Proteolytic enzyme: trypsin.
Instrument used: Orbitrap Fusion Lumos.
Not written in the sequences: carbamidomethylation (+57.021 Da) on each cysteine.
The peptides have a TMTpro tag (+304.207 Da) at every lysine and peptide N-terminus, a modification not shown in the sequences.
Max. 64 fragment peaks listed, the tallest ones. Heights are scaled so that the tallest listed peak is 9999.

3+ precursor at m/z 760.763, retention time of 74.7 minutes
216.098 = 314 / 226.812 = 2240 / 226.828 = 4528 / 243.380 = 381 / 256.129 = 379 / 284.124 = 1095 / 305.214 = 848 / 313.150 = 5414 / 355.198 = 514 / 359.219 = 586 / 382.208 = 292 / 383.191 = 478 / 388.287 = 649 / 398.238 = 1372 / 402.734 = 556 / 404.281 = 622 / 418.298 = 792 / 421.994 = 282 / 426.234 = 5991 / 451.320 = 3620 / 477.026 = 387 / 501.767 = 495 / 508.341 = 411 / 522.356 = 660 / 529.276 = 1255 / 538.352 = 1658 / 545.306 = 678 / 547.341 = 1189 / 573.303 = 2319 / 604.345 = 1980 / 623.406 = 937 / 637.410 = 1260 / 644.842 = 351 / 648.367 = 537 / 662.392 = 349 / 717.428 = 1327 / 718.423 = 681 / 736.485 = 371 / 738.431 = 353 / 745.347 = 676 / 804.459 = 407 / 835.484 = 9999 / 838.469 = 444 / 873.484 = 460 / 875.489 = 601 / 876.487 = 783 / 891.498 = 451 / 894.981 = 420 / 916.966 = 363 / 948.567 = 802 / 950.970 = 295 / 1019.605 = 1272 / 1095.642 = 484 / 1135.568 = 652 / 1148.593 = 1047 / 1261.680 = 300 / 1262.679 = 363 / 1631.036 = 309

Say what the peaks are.
PAD internal = 284.124, whole tag = 305.214, PADV internal = 383.191, y_1+ = 451.320, y_2+ = 538.352, b_3+ = 604.345, b_4+ = 717.428, y_4+ = 736.485, b_5+ = 804.459, b_6-H2O+ = 873.484, b_6+ = 891.498, y_7+ = 1019.605, b_8+ = 1148.593, b_9+ = 1261.680, b_9+ isotope = 1262.679

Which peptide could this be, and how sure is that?
PMAISSEQIPADVVSK [99%]